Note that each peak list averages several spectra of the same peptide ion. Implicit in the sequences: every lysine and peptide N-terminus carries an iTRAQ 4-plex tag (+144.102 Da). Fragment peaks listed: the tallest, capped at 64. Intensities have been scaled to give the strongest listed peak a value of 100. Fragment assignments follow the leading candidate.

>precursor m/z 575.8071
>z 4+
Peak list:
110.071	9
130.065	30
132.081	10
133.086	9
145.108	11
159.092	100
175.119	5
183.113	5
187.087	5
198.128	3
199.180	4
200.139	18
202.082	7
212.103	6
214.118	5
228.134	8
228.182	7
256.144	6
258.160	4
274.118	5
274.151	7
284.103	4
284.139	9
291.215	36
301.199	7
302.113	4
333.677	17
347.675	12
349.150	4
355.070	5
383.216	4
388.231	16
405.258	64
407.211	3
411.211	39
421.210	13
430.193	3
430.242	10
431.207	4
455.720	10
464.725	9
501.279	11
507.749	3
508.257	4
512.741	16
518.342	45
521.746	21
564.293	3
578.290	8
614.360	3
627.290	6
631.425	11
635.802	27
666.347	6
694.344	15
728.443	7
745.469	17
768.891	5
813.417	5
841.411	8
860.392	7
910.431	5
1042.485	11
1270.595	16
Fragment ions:
291.215,y1 +K
405.258,y2 +N
518.342,y3 +L
631.425,y4 +L
745.469,y5 +N
274.151,b1 +E
411.211,b2 +H
694.344,b4 +PW
347.675,b4++
841.411,b5 +F
421.210,b5++
464.725,b6++ +S
1042.485,b7 +N
521.746,b7++
578.290,b8++ +I
1270.595,b9 +D
635.802,b9++
388.231,y2-NH3
728.443,y5-NH3
910.431,b6-H2O
455.720,b6-H2O++
512.741,b7-H2O++
627.290,b9-NH3++
383.216,a2
666.347,a4
813.417,a5
200.139,internal-NI-CO
202.082,internal-SN
214.118,internal-VN
228.134,internal-NI
256.144,internal-PW-CO
274.118,internal-DW-CO
284.139,internal-PW
302.113,internal-DW
349.150,internal-FSN
430.193,internal-SNID
431.207,internal-PWF
110.071,H immonium
159.092,W immonium
145.108,whole tag
Plausible peptides:
#1 EHPWFSNIDWVNLLNK (prob. 0.99)
Formula: C103[13C]6H158N26[15N]2O27; Monoisotopic mass: 2299.1993 Da

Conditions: organism=Plasmodium falciparum. Fragmentation method: HCD.